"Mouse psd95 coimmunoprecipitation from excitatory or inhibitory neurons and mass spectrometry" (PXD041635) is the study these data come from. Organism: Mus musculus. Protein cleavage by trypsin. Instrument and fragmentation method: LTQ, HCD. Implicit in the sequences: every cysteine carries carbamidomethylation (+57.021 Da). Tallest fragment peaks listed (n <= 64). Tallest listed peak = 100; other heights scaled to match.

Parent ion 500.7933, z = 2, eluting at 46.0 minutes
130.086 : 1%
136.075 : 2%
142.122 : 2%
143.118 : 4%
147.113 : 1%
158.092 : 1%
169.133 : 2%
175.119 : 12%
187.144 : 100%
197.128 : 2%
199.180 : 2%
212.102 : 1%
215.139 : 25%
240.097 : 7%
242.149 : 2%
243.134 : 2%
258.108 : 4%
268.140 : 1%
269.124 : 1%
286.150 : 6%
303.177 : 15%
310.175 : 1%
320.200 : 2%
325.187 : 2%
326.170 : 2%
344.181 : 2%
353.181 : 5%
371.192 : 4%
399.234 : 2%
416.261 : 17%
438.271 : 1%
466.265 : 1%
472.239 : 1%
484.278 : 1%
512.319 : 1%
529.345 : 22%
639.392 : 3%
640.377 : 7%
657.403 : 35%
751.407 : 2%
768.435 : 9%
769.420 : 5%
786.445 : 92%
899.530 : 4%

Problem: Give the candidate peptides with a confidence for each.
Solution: TLEQLIQR [99%]

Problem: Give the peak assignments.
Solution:
m/z 175.119: y1
m/z 303.177: y2
m/z 416.261: y3
m/z 529.345: y4
m/z 657.403: y5
m/z 786.445: y6
m/z 899.530: y7
m/z 215.139: b2
m/z 344.181: b3
m/z 472.239: b4
m/z 158.092: y1-NH3
m/z 286.150: y2-NH3
m/z 399.234: y3-NH3
m/z 512.319: y4-NH3
m/z 640.377: y5-NH3
m/z 768.435: y6-H2O
m/z 769.420: y6-NH3
m/z 197.128: b2-H2O
m/z 326.170: b3-H2O
m/z 187.144: a2
m/z 240.097: EQ-H2O internal
m/z 242.149: QL internal
m/z 243.134: LE internal
m/z 258.108: EQ internal
m/z 353.181: LEQ-H2O internal
m/z 371.192: LEQ internal
m/z 484.278: LEQL internal